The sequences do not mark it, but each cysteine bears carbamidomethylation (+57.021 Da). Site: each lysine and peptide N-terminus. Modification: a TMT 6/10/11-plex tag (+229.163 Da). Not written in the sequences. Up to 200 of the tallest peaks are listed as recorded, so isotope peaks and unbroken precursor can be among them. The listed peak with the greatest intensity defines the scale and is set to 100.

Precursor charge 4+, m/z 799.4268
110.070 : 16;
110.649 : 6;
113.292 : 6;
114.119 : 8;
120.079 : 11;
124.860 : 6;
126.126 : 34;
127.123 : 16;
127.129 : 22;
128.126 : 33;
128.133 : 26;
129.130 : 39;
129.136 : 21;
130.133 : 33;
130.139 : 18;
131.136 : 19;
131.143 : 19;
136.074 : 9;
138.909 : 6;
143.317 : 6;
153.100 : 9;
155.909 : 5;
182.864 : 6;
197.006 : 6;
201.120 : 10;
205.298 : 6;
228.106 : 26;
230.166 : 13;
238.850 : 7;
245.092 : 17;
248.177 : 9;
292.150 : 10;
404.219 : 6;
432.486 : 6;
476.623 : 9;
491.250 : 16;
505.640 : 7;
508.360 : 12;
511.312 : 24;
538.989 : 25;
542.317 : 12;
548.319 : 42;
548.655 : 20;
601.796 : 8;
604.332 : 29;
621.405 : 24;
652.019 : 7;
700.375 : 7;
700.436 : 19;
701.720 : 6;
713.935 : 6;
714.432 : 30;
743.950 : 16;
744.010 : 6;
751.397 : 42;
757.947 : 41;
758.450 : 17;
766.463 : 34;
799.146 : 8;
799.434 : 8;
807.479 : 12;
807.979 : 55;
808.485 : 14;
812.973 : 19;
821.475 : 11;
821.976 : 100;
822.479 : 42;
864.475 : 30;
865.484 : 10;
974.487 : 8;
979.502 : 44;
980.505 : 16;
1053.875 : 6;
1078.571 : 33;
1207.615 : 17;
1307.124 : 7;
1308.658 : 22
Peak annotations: 404.219 is y3, 491.250 is y4, 604.332 is y5, 751.397 is y6, 864.475 is y7, 979.502 is y8, 1078.571 is y9, 1207.615 is y10, 1308.658 is y11, 508.360 is b3++, 621.405 is b5++, 714.432 is b7++, 476.623 is b7+++, 757.947 is b8++, 505.640 is b8+++, 821.976 is b9++, 548.319 is b9+++, 812.973 is b9-H2O++, 201.120 is IS internal, 245.092 is PM[+15.9949] internal, 120.079 is imm F, 230.166 is intact tag, 126.126 is reporter ion, 127.123 is reporter ion, 127.129 is reporter ion, 128.126 is reporter ion, 128.133 is reporter ion, 129.130 is reporter ion, 129.136 is reporter ion, 130.133 is reporter ion, 130.139 is reporter ion, 131.136 is reporter ion, 131.143 is reporter ion, 548.655 is b9+++ M+1, 758.450 is b8++ M+1, 822.479 is b9++ M+1, 865.484 is y7 M+1, 980.505 is y8 M+1
Best match: KKAPEGESQPM[+15.9949]TEVDLFISTQR, probability 99%
Modified residues: oxidation on M11 | Calculated mass: 3193.7261 Da | Precursor mass error: -15.0 ppm | Bonds covered: 14 of 21 | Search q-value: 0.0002 | From protein: Amyloid-beta A4 precursor protein-binding family A member 1 (Apba1, B2RUJ5) | Location: 509-530

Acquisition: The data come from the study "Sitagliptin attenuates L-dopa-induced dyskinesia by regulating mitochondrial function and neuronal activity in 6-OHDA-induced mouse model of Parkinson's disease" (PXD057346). The biological material was derived from Mus musculus. The sample: run type: fraction series; material: striatum; mixed conditions: vehicle + L-dopa and sitagliptin + L-dopa; fraction: fraction 07. The proteins were cleaved with trypsin. The peptide ions were fragmented by HCD; the mass spectrometer was Orbitrap Exploris 240.